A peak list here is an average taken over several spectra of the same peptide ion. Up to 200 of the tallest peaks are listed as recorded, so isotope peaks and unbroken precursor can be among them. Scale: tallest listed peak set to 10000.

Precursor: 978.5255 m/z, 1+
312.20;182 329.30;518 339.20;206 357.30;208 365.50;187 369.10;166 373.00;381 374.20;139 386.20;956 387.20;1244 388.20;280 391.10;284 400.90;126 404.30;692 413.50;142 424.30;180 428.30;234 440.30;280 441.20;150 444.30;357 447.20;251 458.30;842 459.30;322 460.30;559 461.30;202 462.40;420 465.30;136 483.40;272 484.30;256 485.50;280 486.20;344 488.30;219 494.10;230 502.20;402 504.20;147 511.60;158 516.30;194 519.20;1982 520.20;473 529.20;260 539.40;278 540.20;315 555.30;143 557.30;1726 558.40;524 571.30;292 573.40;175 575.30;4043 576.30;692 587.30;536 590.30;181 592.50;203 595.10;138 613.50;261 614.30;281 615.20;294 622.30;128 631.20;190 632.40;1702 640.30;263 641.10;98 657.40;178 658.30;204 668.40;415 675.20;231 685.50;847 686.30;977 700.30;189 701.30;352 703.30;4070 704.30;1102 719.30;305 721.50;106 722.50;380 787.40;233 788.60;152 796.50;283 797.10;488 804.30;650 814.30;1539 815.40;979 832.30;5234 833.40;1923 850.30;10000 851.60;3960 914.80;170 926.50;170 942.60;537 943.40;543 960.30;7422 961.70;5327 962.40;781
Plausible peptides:
  KFAIDQEK (confidence 98%)
Molecular formula: C44H71N11O14
Calculated monoisotopic mass: 977.5182 Da
Protein match: Transaldolase B (talB, P0A870)
Position in protein: 301-308
Order taken from the database: F2-A3, Q6-E7
Ion assignments:
386.20 → y3-H2O
387.20 → y3-NH3
388.20 → y3-NH3 iso1
519.20 → y4
520.20 → y4 iso1
557.30 → b5-H2O
558.40 → b5-H2O iso1
575.30 → b5
576.30 → b5 iso1
632.40 → y5
686.30 → y6-NH3 or b6-NH3
703.30 → y6 or b6
814.30 → b7-H2O
815.40 → b7-H2O iso1
832.30 → b7
833.40 → b7 iso1
850.30 → y7

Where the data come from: Sample: Escherichia coli. Precursors were fragmented using CID. Fragment masses are of low resolution, good to about 0.5 m/z.